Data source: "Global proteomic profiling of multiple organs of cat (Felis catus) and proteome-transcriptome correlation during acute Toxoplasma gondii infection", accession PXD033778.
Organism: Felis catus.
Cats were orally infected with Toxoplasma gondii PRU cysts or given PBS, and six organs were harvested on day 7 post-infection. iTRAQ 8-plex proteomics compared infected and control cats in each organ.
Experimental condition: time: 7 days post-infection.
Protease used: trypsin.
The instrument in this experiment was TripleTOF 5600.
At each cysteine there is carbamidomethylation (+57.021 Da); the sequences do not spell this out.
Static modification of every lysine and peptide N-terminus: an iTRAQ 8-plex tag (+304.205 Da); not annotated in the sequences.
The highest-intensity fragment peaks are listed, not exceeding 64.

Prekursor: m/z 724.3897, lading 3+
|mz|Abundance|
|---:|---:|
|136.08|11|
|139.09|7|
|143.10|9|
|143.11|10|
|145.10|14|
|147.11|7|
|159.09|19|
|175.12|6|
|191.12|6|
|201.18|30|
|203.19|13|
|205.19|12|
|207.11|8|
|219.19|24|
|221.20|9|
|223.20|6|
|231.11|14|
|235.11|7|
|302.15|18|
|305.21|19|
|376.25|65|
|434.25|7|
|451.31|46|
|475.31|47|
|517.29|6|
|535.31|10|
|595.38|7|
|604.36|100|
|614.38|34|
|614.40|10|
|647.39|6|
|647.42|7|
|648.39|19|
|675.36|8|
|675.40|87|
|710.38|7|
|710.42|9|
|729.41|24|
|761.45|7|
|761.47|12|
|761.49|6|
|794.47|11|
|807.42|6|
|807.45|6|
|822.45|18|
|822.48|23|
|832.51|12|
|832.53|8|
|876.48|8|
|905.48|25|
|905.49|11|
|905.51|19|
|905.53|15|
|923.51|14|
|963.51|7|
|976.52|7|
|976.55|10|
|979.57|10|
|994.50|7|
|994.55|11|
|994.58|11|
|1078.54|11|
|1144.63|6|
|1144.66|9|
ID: AVEAFTAVDSFDYK
Est. probability: 99%
Molecular formula: C86[13C]14H151N21[15N]2O30
Monoisotopic mass: 2170.1408 Da
Share of listed intensity explained: 46%
Backbone bonds with an ion: 12 of 13
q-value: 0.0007
Taxon: Felis catus
Observed mass: 2170.147 Da
Order not fixed by the main ion series: V2-E3
Fragment annotation:
y1: 451.31
y2: 614.38
y3: 729.41
y4: 876.48
y5: 963.51
y6: 1078.54
b1: 376.25
b3: 604.36
b4: 675.40
b5: 822.48
b6: 923.51
b7: 994.55
b6-H2O: 905.51
b7-H2O: 976.55
a5: 794.47
immonium Y: 136.08